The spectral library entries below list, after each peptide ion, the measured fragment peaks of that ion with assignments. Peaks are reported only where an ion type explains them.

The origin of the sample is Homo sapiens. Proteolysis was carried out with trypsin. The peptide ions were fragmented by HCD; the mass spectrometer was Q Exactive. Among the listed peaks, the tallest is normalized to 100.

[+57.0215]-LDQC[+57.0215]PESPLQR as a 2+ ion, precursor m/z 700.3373
- mass=101.071, height=9 [imm Q]
- mass=102.055, height=5 [imm E]
- mass=133.044, height=1 [imm C(cam)]
- mass=143.118, height=100 [a1]
- mass=175.119, height=11 [y1]
- mass=216.097, height=2 [internal-DQ-CO]
- mass=227.102, height=2 [internal-PE]
- mass=244.093, height=4 [internal-DQ]
- mass=258.145, height=14 [a2]
- mass=268.127, height=1 [b2-H2O]
- mass=286.140, height=28 [b2]
- mass=289.096, height=6 [internal-QC[+57.0215]]
- mass=386.205, height=2 [a3]
- mass=404.122, height=2 [internal-DQC[+57.0215]]
- mass=413.723, height=2 [y7^2+]
- mass=414.197, height=19 [b3]
- mass=513.316, height=12 [y4]
- mass=574.230, height=6 [b4]
- mass=600.348, height=12 [y5]
- mass=808.428, height=1 [y7-H2O]
- mass=826.443, height=61 [y7]
- mass=986.470, height=17 [y8]
- mass=1097.493, height=5 [b9]
- mass=1114.525, height=11 [y9]
- mass=1229.563, height=12 [y10]
Chance of being right: 85%

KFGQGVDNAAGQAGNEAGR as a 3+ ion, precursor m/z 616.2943
- mass=101.071, height=48 [imm Q]
- mass=102.055, height=40 [imm E]
- mass=120.081, height=100 [imm F]
- mass=175.119, height=31 [y1]
- mass=232.141, height=16 [y2]
- mass=303.178, height=26 [y3]
- mass=423.704, height=20 [b8^2+]
- mass=546.264, height=18 [y5]
- mass=603.287, height=70 [y6]
- mass=674.322, height=65 [y7]
- mass=859.404, height=41 [y9]
- mass=930.439, height=46 [y10]
- mass=1001.488, height=34 [y11]
Chance of being right: 90%

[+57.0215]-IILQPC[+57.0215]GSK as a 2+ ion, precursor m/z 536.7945
- mass=101.071, height=19 [imm Q]
- mass=129.102, height=3 [y1-H2O]
- mass=130.086, height=2 [y1-NH3]
- mass=143.118, height=100 [a1]
- mass=147.113, height=4 [y1]
- mass=242.150, height=3 [internal-LQ]
- mass=256.202, height=47 [a2]
- mass=284.197, height=12 [b2]
- mass=291.166, height=4 [y3]
- mass=315.112, height=2 [internal-PC[+57.0215]G]
- mass=397.282, height=2 [b3]
- mass=402.144, height=3 [internal-PC[+57.0215]GS]
- mass=451.197, height=3 [y4]
- mass=530.243, height=3 [y5-H2O]
- mass=548.250, height=45 [y5]
- mass=658.299, height=4 [y6-H2O]
- mass=659.283, height=8 [y6-NH3]
- mass=676.308, height=3 [y6]
- mass=789.392, height=24 [y7]
- mass=902.476, height=7 [y8]
Chance of being right: 90%